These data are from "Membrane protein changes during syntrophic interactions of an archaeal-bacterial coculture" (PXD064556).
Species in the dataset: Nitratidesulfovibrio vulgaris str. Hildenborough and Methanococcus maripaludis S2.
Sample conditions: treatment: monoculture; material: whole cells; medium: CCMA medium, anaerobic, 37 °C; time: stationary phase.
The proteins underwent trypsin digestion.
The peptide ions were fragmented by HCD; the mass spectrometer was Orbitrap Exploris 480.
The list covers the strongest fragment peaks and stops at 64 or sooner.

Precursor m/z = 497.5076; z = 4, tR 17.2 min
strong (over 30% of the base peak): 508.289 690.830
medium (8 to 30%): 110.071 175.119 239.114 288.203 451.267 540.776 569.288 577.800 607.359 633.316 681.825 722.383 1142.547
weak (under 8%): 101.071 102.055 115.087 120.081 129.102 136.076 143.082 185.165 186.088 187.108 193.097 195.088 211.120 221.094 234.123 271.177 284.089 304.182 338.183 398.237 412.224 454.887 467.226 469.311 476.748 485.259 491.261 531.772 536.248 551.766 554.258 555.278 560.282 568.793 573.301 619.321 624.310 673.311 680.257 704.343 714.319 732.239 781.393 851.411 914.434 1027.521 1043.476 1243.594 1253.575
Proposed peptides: {"HTVESLREQGQDVGYIR": "99%"}
Precursor error: +4.7 ppm
Matched intensity: 78%
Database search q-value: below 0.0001
Protein match: 2-oxoglutarate synthase subunit KorA (korA, Q6M1B3)
Taxon: Methanococcus maripaludis
Measured neutral mass: 1986.001 Da
Order not shown by the fragments: H1-T2, L6-R7
Ions assigned: y4+ 508.29 | b12++ 690.83 | b12-H2O++ 681.83 | imm H 110.07 | b10++ 569.29 | y6+ 722.38 | b9++ 540.78 | b2+ 239.11 | y5+ 607.36 | y3+ 451.27 | b11++ 633.32 | y2+ 288.20 | y1+ 175.12 | imm Y 136.08 | b10-H2O++ 560.28 | b11-H2O++ 624.31 | b9-H2O++ 531.77 | b4+ 467.23 | y2-NH3+ 271.18 | b5+ 554.26 | b8++ 476.75 | imm Q 101.07 | b3+ 338.18 | int GY-CO 193.10 | b5-H2O+ 536.25 | b7++ 412.22 | y4-NH3+ 491.26 | imm E 102.06 | int GY 221.09 | a2+ 211.12 | y5++ 304.18 | int QG 186.09